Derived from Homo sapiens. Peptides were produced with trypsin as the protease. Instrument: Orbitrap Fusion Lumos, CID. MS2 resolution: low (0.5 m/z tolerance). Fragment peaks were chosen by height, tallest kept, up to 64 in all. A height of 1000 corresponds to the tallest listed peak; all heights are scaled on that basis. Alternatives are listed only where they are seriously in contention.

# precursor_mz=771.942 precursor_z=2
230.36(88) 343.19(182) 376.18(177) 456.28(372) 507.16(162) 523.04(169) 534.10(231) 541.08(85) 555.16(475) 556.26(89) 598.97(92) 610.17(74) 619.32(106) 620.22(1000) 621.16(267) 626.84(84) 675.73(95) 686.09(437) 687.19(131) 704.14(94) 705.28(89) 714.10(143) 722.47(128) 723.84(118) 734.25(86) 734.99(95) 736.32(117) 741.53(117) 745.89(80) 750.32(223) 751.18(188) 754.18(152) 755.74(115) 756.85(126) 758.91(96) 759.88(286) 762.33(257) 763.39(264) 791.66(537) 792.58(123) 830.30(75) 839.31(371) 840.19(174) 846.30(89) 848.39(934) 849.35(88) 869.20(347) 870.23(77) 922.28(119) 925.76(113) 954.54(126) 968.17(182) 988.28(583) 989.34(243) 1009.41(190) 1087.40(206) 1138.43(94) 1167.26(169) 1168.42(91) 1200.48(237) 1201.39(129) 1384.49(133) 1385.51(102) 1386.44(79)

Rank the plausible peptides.
[+229.1629]-LLVPEIDEVMR 98%

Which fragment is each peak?
534.10 (y4) | 762.33 (y6) | 988.28 (y8) | 1087.40 (y9) | 1200.48 (y10) | 343.19 (b1) | 456.28 (b2) | 555.16 (b3) | 1009.41 (b7) | 1138.43 (b8) | 556.26 (b3 isotope) | 989.34 (y8 isotope) | 1201.39 (y10 isotope)